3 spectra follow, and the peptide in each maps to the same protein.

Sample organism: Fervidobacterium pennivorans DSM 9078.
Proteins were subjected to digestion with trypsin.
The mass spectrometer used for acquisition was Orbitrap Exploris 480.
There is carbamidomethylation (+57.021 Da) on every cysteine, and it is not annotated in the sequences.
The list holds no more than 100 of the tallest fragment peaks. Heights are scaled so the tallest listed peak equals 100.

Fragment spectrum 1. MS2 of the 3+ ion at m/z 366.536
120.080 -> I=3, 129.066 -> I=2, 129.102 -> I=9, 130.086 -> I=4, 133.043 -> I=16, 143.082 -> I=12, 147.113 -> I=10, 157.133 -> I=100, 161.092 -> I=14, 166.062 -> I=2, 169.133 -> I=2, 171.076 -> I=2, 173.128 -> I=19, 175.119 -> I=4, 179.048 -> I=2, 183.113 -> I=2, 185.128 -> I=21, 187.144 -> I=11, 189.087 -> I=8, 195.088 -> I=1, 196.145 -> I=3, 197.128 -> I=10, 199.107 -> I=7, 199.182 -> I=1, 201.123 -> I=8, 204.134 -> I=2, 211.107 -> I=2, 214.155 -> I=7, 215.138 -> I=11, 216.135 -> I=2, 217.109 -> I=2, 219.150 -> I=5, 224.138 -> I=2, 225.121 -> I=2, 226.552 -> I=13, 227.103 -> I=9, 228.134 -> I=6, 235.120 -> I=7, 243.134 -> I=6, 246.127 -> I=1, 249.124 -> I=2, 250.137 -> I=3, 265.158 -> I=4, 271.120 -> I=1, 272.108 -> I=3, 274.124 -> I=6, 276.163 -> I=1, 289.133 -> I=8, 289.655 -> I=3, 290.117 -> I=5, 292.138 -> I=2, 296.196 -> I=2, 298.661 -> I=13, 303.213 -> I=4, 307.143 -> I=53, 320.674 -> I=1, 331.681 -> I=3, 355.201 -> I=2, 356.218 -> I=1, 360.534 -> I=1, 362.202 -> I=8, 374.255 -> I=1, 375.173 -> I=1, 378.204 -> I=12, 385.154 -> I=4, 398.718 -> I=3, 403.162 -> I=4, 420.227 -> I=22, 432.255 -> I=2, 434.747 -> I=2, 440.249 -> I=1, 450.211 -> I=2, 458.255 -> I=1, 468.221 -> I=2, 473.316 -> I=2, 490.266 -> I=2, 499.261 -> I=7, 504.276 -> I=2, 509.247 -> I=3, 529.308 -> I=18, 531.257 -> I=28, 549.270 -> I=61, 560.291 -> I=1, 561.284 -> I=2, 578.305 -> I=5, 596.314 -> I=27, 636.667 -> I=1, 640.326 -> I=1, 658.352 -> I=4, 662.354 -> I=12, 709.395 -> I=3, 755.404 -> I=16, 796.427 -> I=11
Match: STISLPHGTGK (very strong)
Marked peaks: 129.102 is y1-H2O+, 130.086 is y1-NH3+, 147.113 is y1+, 161.092 is a2+, 171.076 is b2-H2O+, 189.087 is b2+, 204.134 is y2+, 250.137 is y5++, 289.655 is y6-H2O++, 298.661 is y6++, 355.201 is y7++, 360.534 is precursor-H2O+++, 362.202 is y4+, 398.718 is y8++, 499.261 is y5+, 578.305 is y6-H2O+, 596.314 is y6+, 709.395 is y7+, 796.427 is y8+
Probably co-isolated: VQIPEPEKR, charge 3, m/z 365.88; its peaks: 175.119 is y1+, 228.134 is b2+, 303.213 is y2+, 432.255 is y3+, 529.308 is y4+, 658.352 is y5+, 755.404 is y6+

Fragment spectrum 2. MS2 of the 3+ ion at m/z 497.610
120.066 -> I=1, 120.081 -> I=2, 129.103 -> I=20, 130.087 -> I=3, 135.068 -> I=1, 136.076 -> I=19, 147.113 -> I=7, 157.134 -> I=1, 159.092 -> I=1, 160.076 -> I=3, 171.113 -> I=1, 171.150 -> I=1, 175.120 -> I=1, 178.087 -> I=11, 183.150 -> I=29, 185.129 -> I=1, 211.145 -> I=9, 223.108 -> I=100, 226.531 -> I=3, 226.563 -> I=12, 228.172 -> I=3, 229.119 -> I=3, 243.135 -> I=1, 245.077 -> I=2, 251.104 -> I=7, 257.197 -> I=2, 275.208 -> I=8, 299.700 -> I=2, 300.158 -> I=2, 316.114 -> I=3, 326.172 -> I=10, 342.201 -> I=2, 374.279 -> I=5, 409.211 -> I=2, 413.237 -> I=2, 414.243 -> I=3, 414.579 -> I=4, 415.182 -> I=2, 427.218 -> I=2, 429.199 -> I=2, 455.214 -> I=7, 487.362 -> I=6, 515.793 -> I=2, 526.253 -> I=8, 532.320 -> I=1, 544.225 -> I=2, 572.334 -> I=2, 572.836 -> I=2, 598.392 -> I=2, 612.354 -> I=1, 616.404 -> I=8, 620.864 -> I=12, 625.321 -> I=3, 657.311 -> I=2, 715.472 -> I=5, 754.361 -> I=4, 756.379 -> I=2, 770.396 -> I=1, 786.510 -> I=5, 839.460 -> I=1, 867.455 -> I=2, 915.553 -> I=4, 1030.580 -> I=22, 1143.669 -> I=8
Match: SYPLDEAVELVKK (very strong)
Marked peaks: 129.103 is y1-H2O+, 130.087 is y1-NH3+, 136.076 is Y immonium, 147.113 is y1+, 171.113 is int AV, 183.150 is int PL-CO, 211.145 is int PL, 223.108 is a2+, 228.172 is int VK, 229.119 is int LD, 243.135 is int EL, 245.077 is int DE, 251.104 is b2+, 257.197 is y2-H2O+, 275.208 is y2+, 299.700 is y5-H2O++, 300.158 is int EAV, 316.114 is int DEA, 326.172 is int PLD, 342.201 is int VEL, 374.279 is y3+, 414.243 is y11+++, 414.579 is y11+++ iso1, 415.182 is int DEAV, 429.199 is int LDEA, 455.214 is int PLDE, 487.362 is y4+, 515.793 is y9++, 526.253 is int PLDEA, 572.334 is y10++, 572.836 is y10++ iso1, 598.392 is y5-H2O+, 612.354 is y11-NH3++, 616.404 is y5+, 620.864 is y11++, 625.321 is int PLDEAV, 715.472 is y6+, 786.510 is y7+, 915.553 is y8+, 1030.580 is y9+, 1143.669 is y10+

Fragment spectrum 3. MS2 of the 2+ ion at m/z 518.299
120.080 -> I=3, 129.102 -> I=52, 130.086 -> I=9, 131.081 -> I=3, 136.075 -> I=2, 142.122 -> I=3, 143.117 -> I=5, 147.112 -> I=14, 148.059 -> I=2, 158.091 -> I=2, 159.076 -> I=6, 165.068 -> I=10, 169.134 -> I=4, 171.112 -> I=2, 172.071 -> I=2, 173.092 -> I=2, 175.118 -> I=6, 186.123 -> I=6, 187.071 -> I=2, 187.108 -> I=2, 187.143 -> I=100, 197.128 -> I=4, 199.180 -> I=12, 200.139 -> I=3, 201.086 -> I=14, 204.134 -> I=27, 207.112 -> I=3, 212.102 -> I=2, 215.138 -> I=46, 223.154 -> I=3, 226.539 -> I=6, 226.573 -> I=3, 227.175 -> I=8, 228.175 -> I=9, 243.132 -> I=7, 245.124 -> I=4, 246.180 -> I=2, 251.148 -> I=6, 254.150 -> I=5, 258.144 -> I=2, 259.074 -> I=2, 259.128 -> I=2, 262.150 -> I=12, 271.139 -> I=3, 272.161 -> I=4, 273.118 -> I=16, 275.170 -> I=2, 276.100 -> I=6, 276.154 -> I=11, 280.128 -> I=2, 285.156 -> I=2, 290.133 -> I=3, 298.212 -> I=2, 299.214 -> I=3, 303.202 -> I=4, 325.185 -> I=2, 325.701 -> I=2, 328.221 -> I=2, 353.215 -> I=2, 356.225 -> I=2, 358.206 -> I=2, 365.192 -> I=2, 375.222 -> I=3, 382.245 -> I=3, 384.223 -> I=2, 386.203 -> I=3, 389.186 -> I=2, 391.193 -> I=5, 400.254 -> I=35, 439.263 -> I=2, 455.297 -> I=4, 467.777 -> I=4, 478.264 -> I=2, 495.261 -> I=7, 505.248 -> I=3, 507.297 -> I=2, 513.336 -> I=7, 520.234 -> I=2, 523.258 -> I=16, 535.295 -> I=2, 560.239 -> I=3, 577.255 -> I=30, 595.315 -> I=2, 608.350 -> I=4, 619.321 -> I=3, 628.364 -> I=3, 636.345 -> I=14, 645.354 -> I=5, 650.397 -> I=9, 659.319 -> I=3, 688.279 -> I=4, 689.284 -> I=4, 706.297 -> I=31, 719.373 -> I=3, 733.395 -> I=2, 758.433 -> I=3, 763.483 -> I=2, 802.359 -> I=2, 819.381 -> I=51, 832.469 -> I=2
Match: TGNIHIPVGK (very strong)
Marked peaks: 129.102 is y1-H2O+, 130.086 is y1-NH3+, 131.081 is a2+, 147.112 is y1+, 159.076 is b2+, 186.123 is y2-H2O+, 187.108 is y2-NH3+, 204.134 is y2+, 245.124 is a3+, 254.150 is int PVG, 273.118 is b3+, 285.156 is int GNI, 303.202 is y3+, 325.701 is y6++, 358.206 is a4+, 365.192 is int NIH, 382.245 is y7++, 386.203 is b4+, 400.254 is y4+, 439.263 is y8++, 467.777 is y9++, 505.248 is b5-H2O+, 513.336 is y5+, 523.258 is b5+, 608.350 is a6+, 619.321 is b6-NH3+, 636.345 is b6+, 650.397 is y6+, 733.395 is b7+, 763.483 is y7+, 832.469 is b8+
Probably co-isolated: TLLEGEESR, charge 2, m/z 517.26; its peaks: 175.118 is y1+, 215.138 is b2+, 262.150 is y2+, 328.221 is b3+, 391.193 is y3+, 520.234 is y4+, 577.255 is y5+, 706.297 is y6+, 819.381 is y7+

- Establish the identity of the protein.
  Large ribosomal subunit protein uL1 (rplA, H9UCM6).

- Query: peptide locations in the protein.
  SYPLDEAVELVKK (20-32), STISLPHGTGK (61-71), TGNIHIPVGK (169-178).

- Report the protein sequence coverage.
  They cover 14% of the protein, 34 of its 235 residues.